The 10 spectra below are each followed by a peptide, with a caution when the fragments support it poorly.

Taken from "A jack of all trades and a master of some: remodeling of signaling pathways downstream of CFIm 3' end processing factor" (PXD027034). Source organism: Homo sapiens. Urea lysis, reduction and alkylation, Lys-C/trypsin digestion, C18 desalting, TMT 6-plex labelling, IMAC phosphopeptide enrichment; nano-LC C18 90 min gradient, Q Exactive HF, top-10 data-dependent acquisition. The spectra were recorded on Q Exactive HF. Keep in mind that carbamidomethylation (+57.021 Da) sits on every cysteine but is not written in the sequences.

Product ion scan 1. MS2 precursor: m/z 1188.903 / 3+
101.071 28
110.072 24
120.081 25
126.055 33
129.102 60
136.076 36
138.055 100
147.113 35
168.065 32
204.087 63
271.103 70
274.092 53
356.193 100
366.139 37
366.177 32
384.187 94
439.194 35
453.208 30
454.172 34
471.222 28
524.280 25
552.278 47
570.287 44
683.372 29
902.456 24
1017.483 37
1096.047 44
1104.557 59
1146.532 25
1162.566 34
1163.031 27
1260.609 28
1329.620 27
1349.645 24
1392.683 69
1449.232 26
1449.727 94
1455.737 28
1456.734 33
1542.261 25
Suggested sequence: no confident match

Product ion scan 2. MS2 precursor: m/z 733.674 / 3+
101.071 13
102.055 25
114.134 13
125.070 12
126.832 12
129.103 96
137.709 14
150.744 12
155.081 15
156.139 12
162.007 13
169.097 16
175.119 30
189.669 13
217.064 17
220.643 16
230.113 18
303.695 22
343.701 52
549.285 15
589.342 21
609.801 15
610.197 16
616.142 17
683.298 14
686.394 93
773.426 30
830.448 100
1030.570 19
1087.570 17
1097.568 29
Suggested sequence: not identified

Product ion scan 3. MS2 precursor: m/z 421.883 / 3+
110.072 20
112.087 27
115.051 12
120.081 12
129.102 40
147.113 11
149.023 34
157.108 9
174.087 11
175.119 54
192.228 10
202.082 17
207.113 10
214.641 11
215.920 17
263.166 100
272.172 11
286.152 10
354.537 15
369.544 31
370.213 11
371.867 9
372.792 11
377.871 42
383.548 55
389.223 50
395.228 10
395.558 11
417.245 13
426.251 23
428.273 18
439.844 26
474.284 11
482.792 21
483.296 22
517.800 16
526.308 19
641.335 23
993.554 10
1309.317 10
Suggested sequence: NSISRT(ph)PPRR [85%] / NSIS(ph)RTPPRR [15%]
Formula: C48H87N20O18P | Intensity explained: 47% | Protein match: Katanin p80 WD40 repeat-containing subunit B1 (KATNB1, Q9BVA0)
Marked peaks for the leading candidate:
mz,ion
112.087,imm. R-NH3
157.108,y1-H2O+
174.087,a2+
175.119,y1+
202.082,b2+
214.641,y3++
263.166,y4++
389.223,precursor-H3PO4+++
426.251,y7-H3PO4++
428.273,y3+
482.792,y8-H3PO4++
483.296,y8-H3PO4++ M+1
526.308,y9-H3PO4++
641.335,b6-H3PO4+

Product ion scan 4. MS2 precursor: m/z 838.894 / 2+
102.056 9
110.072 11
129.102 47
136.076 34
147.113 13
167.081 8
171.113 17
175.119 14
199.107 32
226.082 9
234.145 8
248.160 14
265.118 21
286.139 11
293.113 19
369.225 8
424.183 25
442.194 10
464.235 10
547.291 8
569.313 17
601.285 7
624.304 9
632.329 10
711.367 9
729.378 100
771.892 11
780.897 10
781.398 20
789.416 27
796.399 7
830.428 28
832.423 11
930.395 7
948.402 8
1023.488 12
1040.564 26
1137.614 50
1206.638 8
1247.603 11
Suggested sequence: TPSSS(ph)PPITPPASETK [85%] / TPSS(ph)SPPITPPASETK [15%]
Formula: C69H114N17O29P | Intensity explained: 59% | Protein match: Denticleless protein homolog (DTL, Q9NZJ0)
Marked peaks for the leading candidate:
mz,ion
102.056,imm. E
129.102,y1-H2O+
147.113,y1+
171.113,a2+
199.107,b2+
248.160,y2+
286.139,b3+
442.194,b5-H3PO4+
464.235,y4+
569.313,y11++
632.329,y6+
711.367,y7-H2O+
729.378,y7+
830.428,y8+
930.395,b9-H2O+
948.402,b9+
1040.564,y10+
1137.614,y11+
1206.638,y12-H3PO4+

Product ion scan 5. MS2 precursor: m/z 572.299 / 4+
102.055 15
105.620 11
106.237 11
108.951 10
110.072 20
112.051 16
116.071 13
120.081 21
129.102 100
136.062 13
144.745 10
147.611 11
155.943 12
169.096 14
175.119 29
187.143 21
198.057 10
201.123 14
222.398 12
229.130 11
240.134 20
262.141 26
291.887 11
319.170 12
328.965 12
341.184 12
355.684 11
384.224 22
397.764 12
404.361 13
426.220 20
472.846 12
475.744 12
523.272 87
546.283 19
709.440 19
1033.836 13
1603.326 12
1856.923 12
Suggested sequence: no reliable match

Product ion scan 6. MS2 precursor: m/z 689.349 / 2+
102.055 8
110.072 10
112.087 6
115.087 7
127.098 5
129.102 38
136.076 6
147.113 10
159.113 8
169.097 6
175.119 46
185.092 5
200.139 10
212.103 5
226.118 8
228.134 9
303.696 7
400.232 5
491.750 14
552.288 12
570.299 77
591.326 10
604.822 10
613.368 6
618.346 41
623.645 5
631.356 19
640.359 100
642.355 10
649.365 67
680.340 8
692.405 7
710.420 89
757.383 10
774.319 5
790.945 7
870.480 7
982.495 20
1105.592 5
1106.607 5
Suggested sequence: no confident match

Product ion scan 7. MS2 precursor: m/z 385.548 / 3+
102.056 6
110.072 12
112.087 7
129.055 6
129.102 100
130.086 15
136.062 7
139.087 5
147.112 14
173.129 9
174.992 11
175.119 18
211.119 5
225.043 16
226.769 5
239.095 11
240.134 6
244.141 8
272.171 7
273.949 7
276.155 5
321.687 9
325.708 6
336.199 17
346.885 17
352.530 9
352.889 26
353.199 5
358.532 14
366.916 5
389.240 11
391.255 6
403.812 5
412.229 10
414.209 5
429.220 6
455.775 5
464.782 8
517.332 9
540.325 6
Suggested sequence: RSS(ph)VKKIEK [85%] / RS(ph)SVKKIEK [15%]
Formula: C46H88N15O17P | Intensity explained: 49%
Marked peaks for the leading candidate:
mz,ion
102.056,imm. E
112.087,imm. R-NH3
129.102,y1-H2O+
130.086,y1-NH3+
147.112,y1+
244.141,b2+
276.155,y2+
352.889,precursor-H3PO4+++
389.240,y3+
391.255,b7-H3PO4++
412.229,b4-H3PO4+
455.775,b8-H3PO4++
517.332,y4+
540.325,b5-H3PO4+

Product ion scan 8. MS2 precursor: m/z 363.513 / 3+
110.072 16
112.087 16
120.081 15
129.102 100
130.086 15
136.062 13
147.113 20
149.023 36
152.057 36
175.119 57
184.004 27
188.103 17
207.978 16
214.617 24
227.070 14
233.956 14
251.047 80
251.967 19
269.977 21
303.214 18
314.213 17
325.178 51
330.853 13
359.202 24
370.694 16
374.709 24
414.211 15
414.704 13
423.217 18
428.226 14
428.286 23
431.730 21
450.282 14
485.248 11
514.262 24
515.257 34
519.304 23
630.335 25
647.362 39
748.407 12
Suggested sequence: KNTQS(ph)FKR [95%]
Formula: C43H74N15O16P | Intensity explained: 26% | Protein match: Midasin (MDN1, Q9NU22)
Marked peaks:
mz,ion
112.087,imm. R-NH3
120.081,imm. F
175.119,y1+
303.214,y2+
330.853,precursor-H3PO4+++
374.709,y6-H3PO4++
414.704,y6-H2O++
431.730,y7-H3PO4++
450.282,y3+
519.304,y4-H3PO4+
647.362,y5-H3PO4+
748.407,y6-H3PO4+

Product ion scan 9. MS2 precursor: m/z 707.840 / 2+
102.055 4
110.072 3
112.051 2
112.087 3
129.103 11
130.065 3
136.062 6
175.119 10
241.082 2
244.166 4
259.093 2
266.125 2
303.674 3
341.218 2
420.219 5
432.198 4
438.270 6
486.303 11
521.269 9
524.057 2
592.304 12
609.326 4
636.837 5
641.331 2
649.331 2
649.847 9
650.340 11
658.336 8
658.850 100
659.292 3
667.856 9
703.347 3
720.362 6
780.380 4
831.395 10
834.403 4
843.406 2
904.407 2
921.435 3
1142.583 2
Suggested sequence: no peptide assigned

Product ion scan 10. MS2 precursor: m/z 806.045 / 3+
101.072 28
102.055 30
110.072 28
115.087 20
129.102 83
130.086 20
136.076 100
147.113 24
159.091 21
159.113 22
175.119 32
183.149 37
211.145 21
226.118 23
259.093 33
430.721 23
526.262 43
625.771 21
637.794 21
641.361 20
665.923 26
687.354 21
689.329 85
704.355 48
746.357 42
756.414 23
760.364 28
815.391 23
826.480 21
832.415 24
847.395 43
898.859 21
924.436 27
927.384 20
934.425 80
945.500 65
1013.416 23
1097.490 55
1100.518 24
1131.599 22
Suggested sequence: none found